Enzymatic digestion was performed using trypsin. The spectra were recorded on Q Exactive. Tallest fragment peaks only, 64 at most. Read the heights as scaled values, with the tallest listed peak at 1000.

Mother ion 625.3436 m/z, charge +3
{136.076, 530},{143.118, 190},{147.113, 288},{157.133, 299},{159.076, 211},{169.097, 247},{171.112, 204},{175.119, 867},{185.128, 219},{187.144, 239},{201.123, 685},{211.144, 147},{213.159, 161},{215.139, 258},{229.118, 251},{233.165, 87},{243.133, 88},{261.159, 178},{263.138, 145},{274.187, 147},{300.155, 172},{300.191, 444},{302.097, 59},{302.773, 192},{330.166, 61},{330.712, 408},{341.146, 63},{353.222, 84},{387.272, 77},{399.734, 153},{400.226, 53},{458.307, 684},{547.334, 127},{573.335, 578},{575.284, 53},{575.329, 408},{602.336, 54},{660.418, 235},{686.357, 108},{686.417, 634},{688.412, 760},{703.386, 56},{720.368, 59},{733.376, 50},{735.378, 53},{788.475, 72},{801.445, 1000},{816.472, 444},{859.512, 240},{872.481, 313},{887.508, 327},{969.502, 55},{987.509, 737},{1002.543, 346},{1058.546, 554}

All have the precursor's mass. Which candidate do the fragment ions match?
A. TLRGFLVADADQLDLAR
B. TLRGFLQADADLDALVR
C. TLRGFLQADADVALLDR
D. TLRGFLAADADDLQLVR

B (TLRGFLQADADLDALVR). The b and y ion matches total 4 for A, 16 for B, 12 for C and 6 for D.

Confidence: confident, 99%
Identified fragments:
m/z 157.133: internal AL-CO
m/z 175.119: y1+
m/z 185.128: internal AL
m/z 187.144: a2+
m/z 201.123: internal DL-CO
m/z 213.159: internal LV
m/z 215.139: b2+
m/z 229.118: internal DL
m/z 233.165: internal FL-CO
m/z 261.159: internal FL
m/z 274.187: y2+
m/z 300.155: internal ADL
m/z 302.097: internal DAD
m/z 387.272: y3+
m/z 399.734: b7-H2O++
m/z 400.226: b7-NH3++
m/z 458.307: y4+
m/z 547.334: a5+
m/z 573.335: y5+
m/z 575.329: b5+
m/z 660.418: a6+
m/z 686.417: y6+
m/z 688.412: b6+
m/z 735.378: b14-H2O++
m/z 788.475: a7+
m/z 801.445: y7+
m/z 816.472: b7+
m/z 859.512: a8+
m/z 872.481: y8+
m/z 887.508: b8+
m/z 969.502: y9-H2O+
m/z 987.509: y9+
m/z 1002.543: b9+
m/z 1058.546: y10+